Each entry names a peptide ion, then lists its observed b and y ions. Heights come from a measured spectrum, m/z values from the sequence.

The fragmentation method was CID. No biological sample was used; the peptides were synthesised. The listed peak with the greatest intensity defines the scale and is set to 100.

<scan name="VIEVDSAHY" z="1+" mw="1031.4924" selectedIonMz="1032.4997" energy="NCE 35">
<mz_values>319.140 342.202 390.177 441.271 477.209 556.298 592.236 643.330 691.305 714.367 820.347 851.426 933.431</mz_values>
<intensity_values>18 3 5 2 16 4 13 2 19 15 15 100 2</intensity_values>
<assignment>"y2+" "b3+" "y3+" "b4+" "y4+" "b5+" "y5+" "b6+" "y6+" "b7+" "y7+" "b8+" "y8+"</assignment>
</scan>

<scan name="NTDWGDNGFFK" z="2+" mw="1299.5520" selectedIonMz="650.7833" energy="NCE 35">
<mz_values>216.098 294.181 331.125 441.250 485.725 498.271 517.204 543.238 574.226 593.762 612.314 689.253 727.341 784.362 803.295 860.317 970.442 1007.385 1085.469 1154.454</mz_values>
<intensity_values>26 12 16 4 6 10 30 4 8 14 18 6 16 100 4 2 62 6 74 6</intensity_values>
<assignment>"b2+" "y2+" "b3+" "y3+" "y8++" "y4+" "b4+" "y9++" "b5+" "y10++" "y5+" "b6+" "y6+" "y7+" "b7+" "b8+" "y8+" "b9+" "y9+" "b10+"</assignment>
</scan>

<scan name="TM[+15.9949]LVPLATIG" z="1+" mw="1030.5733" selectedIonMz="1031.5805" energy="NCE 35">
<mz_values>362.174 461.243 558.296 571.345 670.413 671.380 742.417 843.464 930.533 956.549</mz_values>
<intensity_values>1 4 2 51 4 10 26 30 2 100</intensity_values>
<assignment>"b3+" "b4+" "b5+" "y6+" "y7+" "b6+" "b7+" "b8+" "y9+" "b9+"</assignment>
</scan>

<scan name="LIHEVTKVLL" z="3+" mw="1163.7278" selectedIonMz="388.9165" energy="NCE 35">
<mz_values>132.102 227.175 245.186 247.142 287.202 296.676 344.254 347.200 364.234 411.248 460.782 469.787 472.349 493.277 517.324 526.329 573.397 592.345 672.465 693.393 801.508 821.488 920.556</mz_values>
<intensity_values>12 4 3 4 4 8 1 3 7 3 28 48 9 6 43 100 26 4 3 2 3 2 2</intensity_values>
<assignment>"y1+" "b2+" "y2+" "b4++" "y5++" "b5++" "y3+" "b6++" "b3+" "b7++" "b8++" "y8++" "y4+" "b4+" "b9++" "y9++" "y5+" "b5+" "y6+" "b6+" "y7+" "b7+" "b8+"</assignment>
</scan>

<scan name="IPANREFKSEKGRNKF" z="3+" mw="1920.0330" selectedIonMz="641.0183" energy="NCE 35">
<mz_values>375.224 478.769 483.262 522.285 547.309 552.325 564.325 586.807 620.844 621.347 650.854 681.368 749.442 757.415 814.437 820.437 828.436 855.955 878.484 904.482 956.531 965.516 1172.606</mz_values>
<intensity_values>6 19 34 9 9 3 6 59 28 62 12 22 19 6 12 12 6 59 22 100 22 22 3</intensity_values>
<assignment>"y6++" "b8++" "y8++" "b9++" "y9++" "b5+" "y4+" "b10++" "y10++" "y5+" "b11++" "b6+" "y6+" "b13++" "b14++" "y13++" "b7+" "y14++" "y7+" "y15++" "b8+" "y8+" "b10+"</assignment>
</scan>

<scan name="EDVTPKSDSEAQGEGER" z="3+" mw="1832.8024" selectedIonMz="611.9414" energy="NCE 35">
<mz_values>245.077 304.162 338.156 344.145 361.183 373.675 438.196 445.193 481.712 490.226 542.246 544.741 547.247 580.259 582.742 644.289 672.799 675.306 695.316 737.321 746.343 765.831 795.374 830.353 1088.474 1159.511</mz_values>
<intensity_values>2 2 11 2 20 17 1 6 2 13 2 6 100 14 1 28 6 37 77 10 40 1 11 3 4 3</intensity_values>
<assignment>"b2+" "y2+" "y6++" "b3+" "y3+" "y7++" "y8++" "b4+" "y9++" "y4+" "b5+" "b10++" "y5+" "b11++" "y11++" "b12++" "b13++" "y6+" "y13++" "b14++" "y7+" "b15++" "y15++" "b16++" "b10+" "b11+"</assignment>
</scan>

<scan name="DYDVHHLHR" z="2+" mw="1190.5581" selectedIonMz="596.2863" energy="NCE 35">
<mz_values>175.119 279.098 281.664 312.178 350.194 384.159 394.124 399.728 425.262 440.701 457.241 493.193 509.230 538.773 562.321 630.252 699.380 767.311 798.448 880.395 913.475 1017.454</mz_values>
<intensity_values>10 5 2 26 19 13 31 48 31 5 34 5 5 100 77 24 45 18 5 23 6 18</intensity_values>
<assignment>"y1+" "b2+" "y4++" "y2+" "y5++" "b6++" "b3+" "y6++" "y3+" "b7++" "y7++" "b4+" "b8++" "y8++" "y4+" "b5+" "y5+" "b6+" "y6+" "b7+" "y7+" "b8+"</assignment>
</scan>

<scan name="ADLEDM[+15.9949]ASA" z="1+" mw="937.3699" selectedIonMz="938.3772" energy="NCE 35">
<mz_values>395.159 510.186 544.225 639.229 691.260 752.313 762.297 849.329 867.340</mz_values>
<intensity_values>6 8 2 4 32 13 100 93 2</intensity_values>
<assignment>"y4+" "y5+" "b5+" "y6+" "b6+" "y7+" "b7+" "b8+" "y8+"</assignment>
</scan>

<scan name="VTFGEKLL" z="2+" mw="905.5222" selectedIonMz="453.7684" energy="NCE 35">
<mz_values>132.102 201.123 245.186 353.710 373.281 388.221 404.234 405.213 502.324 534.256 559.345 662.351 706.413 775.435 807.461</mz_values>
<intensity_values>2 33 2 23 3 4 6 2 3 2 23 4 100 23 7</intensity_values>
<assignment>"y1+" "b2+" "y2+" "y6++" "y3+" "b7++" "y7++" "b4+" "y4+" "b5+" "y5+" "b6+" "y6+" "b7+" "y7+"</assignment>
</scan>

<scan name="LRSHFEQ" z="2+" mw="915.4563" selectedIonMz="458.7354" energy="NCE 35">
<mz_values>147.076 270.192 276.119 321.180 357.224 385.701 402.193 423.187 494.283 560.246 641.352 647.278 770.394</mz_values>
<intensity_values>28 7 7 14 2 100 5 18 46 4 55 10 91</intensity_values>
<assignment>"y1+" "b2+" "y2+" "b5++" "b3+" "b6++" "y6++" "y3+" "b4+" "y4+" "b5+" "y5+" "b6+"</assignment>
</scan>